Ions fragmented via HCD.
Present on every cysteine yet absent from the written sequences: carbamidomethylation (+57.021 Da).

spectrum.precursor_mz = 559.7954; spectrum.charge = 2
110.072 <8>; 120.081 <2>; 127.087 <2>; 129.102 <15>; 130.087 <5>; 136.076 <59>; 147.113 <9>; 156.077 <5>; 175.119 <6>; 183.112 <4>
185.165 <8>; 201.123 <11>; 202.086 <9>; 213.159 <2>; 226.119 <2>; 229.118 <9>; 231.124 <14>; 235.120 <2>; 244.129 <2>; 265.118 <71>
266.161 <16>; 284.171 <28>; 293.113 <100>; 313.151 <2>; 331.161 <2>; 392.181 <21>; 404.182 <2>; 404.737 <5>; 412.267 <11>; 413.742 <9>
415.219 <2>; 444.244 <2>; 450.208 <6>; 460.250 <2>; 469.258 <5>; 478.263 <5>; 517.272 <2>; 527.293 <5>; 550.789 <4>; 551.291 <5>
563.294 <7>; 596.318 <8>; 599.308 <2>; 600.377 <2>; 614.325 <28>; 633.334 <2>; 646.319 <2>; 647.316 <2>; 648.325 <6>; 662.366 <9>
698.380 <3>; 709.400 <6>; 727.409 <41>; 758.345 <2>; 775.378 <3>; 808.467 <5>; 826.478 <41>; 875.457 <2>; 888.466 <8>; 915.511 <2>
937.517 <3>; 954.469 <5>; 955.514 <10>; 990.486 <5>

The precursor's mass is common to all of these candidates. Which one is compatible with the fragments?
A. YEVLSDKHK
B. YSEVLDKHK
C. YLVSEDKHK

Select A (YEVLSDKHK).

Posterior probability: 0.99
Peak annotations: 110.072 (imm H); 129.102 (y1-18); 130.087 (y1-17); 136.076 (imm Y); 147.113 (y1); 183.112 (internal-LS-18); 185.165 (internal-VL-28); 201.123 (internal-LS); 213.159 (internal-VL); 229.118 (internal-EV); 244.129 (internal-DK); 265.118 (a2); 266.161 (y2-18); 284.171 (y2); 293.113 (b2); 313.151 (internal-SDK-18); 331.161 (internal-SDK); 392.181 (b3); 404.737 (y7-18^2); 412.267 (y3); 413.742 (y7^2); 415.219 (internal-VLSD); 444.244 (internal-LSDK); 469.258 (y8-18^2); 478.263 (y8^2); 527.293 (y4); 550.789 (prec-18^2); 551.291 (prec-18^2 iso1); 596.318 (y5-18); 614.325 (y5); 709.400 (y6-18); 727.409 (y6); 808.467 (y7-18); 826.478 (y7); 937.517 (y8-18); 954.469 (b8-18); 955.514 (y8)